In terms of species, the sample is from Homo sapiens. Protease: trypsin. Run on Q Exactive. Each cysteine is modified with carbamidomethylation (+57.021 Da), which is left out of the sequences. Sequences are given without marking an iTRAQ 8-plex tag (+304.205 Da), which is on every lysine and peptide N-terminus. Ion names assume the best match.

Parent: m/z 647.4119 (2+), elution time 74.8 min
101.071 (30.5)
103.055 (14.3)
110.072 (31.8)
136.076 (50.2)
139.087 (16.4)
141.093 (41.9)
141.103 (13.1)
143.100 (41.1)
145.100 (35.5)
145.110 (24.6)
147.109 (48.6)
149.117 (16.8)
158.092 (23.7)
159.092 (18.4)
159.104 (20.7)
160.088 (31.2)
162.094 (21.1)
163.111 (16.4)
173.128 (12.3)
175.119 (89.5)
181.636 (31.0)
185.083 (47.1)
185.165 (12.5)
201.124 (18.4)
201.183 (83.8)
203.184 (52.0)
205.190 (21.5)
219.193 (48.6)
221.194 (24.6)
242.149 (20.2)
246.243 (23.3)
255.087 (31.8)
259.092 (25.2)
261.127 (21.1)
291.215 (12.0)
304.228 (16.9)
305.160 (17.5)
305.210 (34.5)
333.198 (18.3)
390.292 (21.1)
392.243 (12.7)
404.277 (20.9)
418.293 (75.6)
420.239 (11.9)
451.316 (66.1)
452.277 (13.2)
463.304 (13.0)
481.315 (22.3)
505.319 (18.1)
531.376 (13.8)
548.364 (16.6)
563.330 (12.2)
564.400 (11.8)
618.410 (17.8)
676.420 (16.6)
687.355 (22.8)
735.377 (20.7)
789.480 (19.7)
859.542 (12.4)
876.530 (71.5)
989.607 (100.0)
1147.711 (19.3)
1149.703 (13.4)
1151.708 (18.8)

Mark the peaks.
y1 175.119
y4 563.330
y5 676.420
y7 876.530
b1 418.293
b2 505.319
b3 618.410
b5 859.542
y1-NH3 158.092
y2-NH3 305.160
immonium Q 101.071
cleaved tag 305.210

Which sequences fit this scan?
1) ISLIQIFR (99%)

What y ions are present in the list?
y1, y4, y5 and y7.